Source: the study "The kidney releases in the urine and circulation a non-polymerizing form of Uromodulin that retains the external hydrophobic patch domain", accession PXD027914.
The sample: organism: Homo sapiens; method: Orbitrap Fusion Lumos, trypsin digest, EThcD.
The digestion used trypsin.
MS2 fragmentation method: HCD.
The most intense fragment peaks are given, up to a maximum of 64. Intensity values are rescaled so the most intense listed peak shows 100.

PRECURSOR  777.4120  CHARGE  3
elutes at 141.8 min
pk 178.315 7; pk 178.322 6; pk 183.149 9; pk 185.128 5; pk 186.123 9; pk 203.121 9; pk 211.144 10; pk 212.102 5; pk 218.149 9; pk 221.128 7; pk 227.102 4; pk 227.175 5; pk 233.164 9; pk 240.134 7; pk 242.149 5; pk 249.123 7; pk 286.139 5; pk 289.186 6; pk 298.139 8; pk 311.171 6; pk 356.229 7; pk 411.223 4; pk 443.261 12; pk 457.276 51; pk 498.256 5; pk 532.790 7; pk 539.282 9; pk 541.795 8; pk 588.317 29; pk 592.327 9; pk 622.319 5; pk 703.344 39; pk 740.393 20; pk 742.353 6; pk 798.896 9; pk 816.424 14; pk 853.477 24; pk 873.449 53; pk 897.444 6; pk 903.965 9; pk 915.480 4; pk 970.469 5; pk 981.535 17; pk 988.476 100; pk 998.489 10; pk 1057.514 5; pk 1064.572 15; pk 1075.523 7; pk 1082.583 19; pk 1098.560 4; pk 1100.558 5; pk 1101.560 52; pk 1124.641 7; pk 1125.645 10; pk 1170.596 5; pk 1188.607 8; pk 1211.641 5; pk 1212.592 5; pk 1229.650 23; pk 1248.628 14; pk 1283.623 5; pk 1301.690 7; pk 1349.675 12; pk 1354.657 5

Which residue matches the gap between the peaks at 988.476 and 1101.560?
Gap of 113.084 observed, consistent with residue mass 113.084 for leucine or isoleucine (L/I).

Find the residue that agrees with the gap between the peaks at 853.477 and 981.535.
Between the peaks lies a gap of 128.058, matching glutamine (Q), for which the residue mass is 128.059.

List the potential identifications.
GKGISPEALQTFIDGLDMPAAAK
Confidence: 90%

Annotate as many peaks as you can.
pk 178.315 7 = unassigned; pk 178.322 6 = unassigned; pk 183.149 9 = unassigned; pk 185.128 5 = internal-AL; pk 186.123 9 = b(2); pk 203.121 9 = unassigned; pk 211.144 10 = unassigned; pk 212.102 5 = unassigned; pk 218.149 9 = y(2); pk 221.128 7 = internal-TF-CO; pk 227.102 4 = internal-PE; pk 227.175 5 = unassigned; pk 233.164 9 = unassigned; pk 240.134 7 = internal-PAA; pk 242.149 5 = internal-LQ; pk 249.123 7 = internal-TF; pk 286.139 5 = internal-IDG; pk 289.186 6 = y(3); pk 298.139 8 = internal-PEA; pk 311.171 6 = internal-PAAA; pk 356.229 7 = b(4); pk 411.223 4 = internal-PEAL; pk 443.261 12 = b(5); pk 457.276 51 = y(5); pk 498.256 5 = unassigned; pk 532.790 7 = b(11)-H2O^2; pk 539.282 9 = internal-PEALQ; pk 541.795 8 = b(11)^2; pk 588.317 29 = y(6); pk 592.327 9 = unassigned; pk 622.319 5 = unassigned; pk 703.344 39 = y(7); pk 740.393 20 = b(8); pk 742.353 6 = unassigned; pk 798.896 9 = unassigned; pk 816.424 14 = y(8); pk 853.477 24 = b(9); pk 873.449 53 = y(9); pk 897.444 6 = unassigned; pk 903.965 9 = unassigned; pk 915.480 4 = unassigned; pk 970.469 5 = y(10)-H2O; pk 981.535 17 = b(10); pk 988.476 100 = y(10); pk 998.489 10 = unassigned; pk 1057.514 5 = unassigned; pk 1064.572 15 = b(11)-H2O; pk 1075.523 7 = unassigned; pk 1082.583 19 = b(11); pk 1098.560 4 = unassigned; pk 1100.558 5 = unassigned; pk 1101.560 52 = y(11); pk 1124.641 7 = unassigned; pk 1125.645 10 = unassigned; pk 1170.596 5 = unassigned; pk 1188.607 8 = unassigned; pk 1211.641 5 = b(12)-H2O; pk 1212.592 5 = unassigned; pk 1229.650 23 = b(12); pk 1248.628 14 = y(12); pk 1283.623 5 = unassigned; pk 1301.690 7 = unassigned; pk 1349.675 12 = y(13); pk 1354.657 5 = unassigned

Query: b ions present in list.
b2, b4, b5, b8, b9, b10, b11 and b12.

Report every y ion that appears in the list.
y2, y3, y5, y6, y7, y8, y9, y10, y11, y12 and y13.